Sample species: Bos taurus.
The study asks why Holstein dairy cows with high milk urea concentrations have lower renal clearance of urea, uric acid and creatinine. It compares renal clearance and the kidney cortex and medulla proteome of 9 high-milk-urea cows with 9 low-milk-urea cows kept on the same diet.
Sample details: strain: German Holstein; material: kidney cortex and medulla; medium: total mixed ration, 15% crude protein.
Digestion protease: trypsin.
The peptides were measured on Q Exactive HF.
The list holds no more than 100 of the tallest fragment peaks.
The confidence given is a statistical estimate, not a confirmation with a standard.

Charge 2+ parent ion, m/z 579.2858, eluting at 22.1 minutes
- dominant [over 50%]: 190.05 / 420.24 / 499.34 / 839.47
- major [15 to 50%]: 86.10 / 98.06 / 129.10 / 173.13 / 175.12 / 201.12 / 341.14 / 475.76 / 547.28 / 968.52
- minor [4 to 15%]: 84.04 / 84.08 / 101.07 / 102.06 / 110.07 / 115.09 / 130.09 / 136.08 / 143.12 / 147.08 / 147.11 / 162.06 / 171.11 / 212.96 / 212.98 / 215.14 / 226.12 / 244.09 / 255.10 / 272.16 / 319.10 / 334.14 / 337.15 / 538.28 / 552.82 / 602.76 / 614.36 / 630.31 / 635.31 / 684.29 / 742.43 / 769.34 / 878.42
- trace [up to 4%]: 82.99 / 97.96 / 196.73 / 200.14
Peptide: [+42.0106]-M[+15.9949]EPQDPVKR [almost certain, 99%]
Formula: C48H80N14O17S | Monoisotopic mass: 1156.5547 Da | Error: +2.1 ppm | Share of listed intensity explained: 65% | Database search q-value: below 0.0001 | Source protein: Solute carrier family 2, facilitated glucose transporter member 5 (SLC2A5, P58353) | Protein positions: 1-9 | Taxon: Bos taurus | Observed mass: 1156.557 Da
Peak annotations: {"175.12": "y1", "499.34": "y4", "614.36": "y5", "839.47": "y7", "420.24": "y7^2", "968.52": "y8", "190.05": "b1", "319.10": "b2", "475.76": "y8-H2O^2", "255.10": "b2-CH4SO", "162.06": "a1", "547.28": "prec-CH4SO^2", "226.12": "internal-PQ", "244.09": "internal-QD", "341.14": "internal-PQD", "84.04": "imm(E-H2O)", "84.08": "imm(K-NH3)", "101.07": "imm(Q)", "102.06": "imm(E)"}